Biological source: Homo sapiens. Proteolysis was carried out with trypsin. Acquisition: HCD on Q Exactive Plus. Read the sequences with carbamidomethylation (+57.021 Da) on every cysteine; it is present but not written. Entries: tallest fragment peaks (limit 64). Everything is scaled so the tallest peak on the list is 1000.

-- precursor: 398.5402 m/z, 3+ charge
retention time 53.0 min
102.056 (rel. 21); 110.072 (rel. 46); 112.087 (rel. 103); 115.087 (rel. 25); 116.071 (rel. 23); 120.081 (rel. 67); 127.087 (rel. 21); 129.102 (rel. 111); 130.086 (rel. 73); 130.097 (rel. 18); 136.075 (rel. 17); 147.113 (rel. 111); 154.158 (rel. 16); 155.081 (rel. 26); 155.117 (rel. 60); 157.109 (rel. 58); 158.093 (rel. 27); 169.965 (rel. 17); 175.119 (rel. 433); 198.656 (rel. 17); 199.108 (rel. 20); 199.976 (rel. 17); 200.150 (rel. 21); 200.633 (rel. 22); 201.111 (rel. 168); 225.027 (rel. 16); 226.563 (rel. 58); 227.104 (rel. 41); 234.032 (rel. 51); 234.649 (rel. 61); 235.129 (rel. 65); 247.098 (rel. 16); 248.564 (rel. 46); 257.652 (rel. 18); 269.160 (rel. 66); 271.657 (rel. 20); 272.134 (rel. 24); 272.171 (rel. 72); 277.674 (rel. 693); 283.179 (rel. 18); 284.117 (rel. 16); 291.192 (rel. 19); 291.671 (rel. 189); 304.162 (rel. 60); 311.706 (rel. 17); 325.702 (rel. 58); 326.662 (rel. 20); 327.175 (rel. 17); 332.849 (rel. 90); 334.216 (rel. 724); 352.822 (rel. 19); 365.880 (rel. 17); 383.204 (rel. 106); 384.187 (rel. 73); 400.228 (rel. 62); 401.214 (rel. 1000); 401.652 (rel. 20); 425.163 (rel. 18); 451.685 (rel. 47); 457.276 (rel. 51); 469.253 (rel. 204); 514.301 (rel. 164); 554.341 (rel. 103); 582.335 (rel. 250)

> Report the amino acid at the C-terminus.
Arginine [R].

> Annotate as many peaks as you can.
102.06 [Imm-E]; 112.09 [Imm-R-NH3]; 157.11 [y1-H2O]; 158.09 [y1-NH3]; 175.12 [y1]; 199.11 [PE-CO internal]; 201.11 [y3²⁺]; 227.10 [PE internal]; 235.13 [b4-H3PO4²⁺]; 257.65 [y4²⁺]; 284.12 [b4²⁺]; 291.67 [b5-H3PO4²⁺]; 304.16 [y2]; 365.88 [p-H3PO4³⁺]; 383.20 [b3-NH3]; 384.19 [y3-NH3]; 400.23 [b3]; 401.21 [y3]; 469.25 [b4-H3PO4]; 514.30 [y4]; 582.34 [b5-H3PO4]

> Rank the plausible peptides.
RKDS(ph)ILPER [0.99]

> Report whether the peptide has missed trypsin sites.
n = 2; after R1 and K2.